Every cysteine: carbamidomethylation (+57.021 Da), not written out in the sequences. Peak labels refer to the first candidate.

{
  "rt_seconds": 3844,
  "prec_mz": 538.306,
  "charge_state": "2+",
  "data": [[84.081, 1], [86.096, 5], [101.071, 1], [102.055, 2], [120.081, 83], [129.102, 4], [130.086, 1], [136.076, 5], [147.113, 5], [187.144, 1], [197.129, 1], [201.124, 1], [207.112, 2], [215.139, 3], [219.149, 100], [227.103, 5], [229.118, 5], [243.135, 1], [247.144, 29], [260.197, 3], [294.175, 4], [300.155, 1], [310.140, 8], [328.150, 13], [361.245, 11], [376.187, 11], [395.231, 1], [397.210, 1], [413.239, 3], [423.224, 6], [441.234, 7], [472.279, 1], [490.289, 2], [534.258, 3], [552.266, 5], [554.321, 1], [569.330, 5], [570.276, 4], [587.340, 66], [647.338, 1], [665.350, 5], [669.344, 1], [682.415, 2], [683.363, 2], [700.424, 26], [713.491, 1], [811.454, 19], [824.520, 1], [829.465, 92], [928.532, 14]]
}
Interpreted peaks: 147.113 -> y1 +K, 260.197 -> y2 +I, 361.245 -> y3 +T, 490.289 -> y4 +E, 587.340 -> y5 +P, 294.175 -> y5++, 700.424 -> y6 +L, 829.465 -> y7 +E, 928.532 -> y8 +V, 247.144 -> b2 +FV, 376.187 -> b3 +E, 129.102 -> y1-H2O, 130.086 -> y1-NH3, 472.279 -> y4-H2O, 569.330 -> y5-H2O, 682.415 -> y6-H2O, 811.454 -> y7-H2O, 219.149 -> a2, 187.144 -> internal TI-CO, 197.129 -> internal TI-H2O, 201.124 -> internal VE-CO, 215.139 -> internal TI, 227.103 -> internal PE, 229.118 -> internal VE, 243.135 -> internal EL, 310.140 -> internal PET-H2O, 328.150 -> internal PET, 441.234 -> internal LPET, 84.081 -> imm. K-NH3, 86.096 -> imm. L/I, 102.055 -> imm. E, 120.081 -> imm. F
Interpretation: FVELPETIK, probability 99%
Formula: C51H82N10O15; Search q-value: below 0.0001; Stretches of unproven order: none

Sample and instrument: Sample origin: Toxoplasma gondii ME49. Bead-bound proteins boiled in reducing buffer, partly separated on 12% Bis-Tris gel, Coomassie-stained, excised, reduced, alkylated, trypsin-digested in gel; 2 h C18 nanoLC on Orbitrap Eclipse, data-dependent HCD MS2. The sample: strain: ME49; extract: in-gel tryptic digest. Peptides were produced with trypsin as the protease. Which instrument? Orbitrap Eclipse.